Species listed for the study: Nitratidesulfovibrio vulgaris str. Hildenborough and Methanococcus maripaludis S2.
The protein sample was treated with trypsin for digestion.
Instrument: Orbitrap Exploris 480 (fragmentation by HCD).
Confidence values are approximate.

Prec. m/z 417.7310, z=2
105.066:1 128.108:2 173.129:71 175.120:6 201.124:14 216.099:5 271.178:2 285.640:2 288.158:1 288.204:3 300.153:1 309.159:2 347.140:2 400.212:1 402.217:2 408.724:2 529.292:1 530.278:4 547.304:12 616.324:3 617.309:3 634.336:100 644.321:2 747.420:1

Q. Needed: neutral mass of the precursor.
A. Result 833.447 Da; calc: (m/z − 1.00728) × 2.

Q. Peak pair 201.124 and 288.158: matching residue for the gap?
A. Here the gap is 87.034, a match for serine (S) with its residue mass of 87.032.

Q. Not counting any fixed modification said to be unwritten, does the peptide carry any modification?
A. Modifications to report: none.

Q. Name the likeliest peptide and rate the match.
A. SLSQMLR (99%)

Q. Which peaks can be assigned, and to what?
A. 175.120: y1, 288.204: y2, 547.304: y4, 634.336: y5, 747.420: y6, 201.124: b2, 288.158: b3, 271.178: y2-NH3, 402.217: y3-NH3, 529.292: y4-H2O, 530.278: y4-NH3, 616.324: y5-H2O, 617.309: y5-NH3, 309.159: y5-NH3²⁺, 173.129: a2, 408.724: parent-H2O²⁺, 216.099: internal SQ, 347.140: internal SQM

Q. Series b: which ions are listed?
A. b2 and b3.

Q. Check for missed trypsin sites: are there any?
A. Missed sites: 0.

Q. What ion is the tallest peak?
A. The m/z 634.336 peak is y5, meaning the last 5 residues (SQMLR), charge 1+.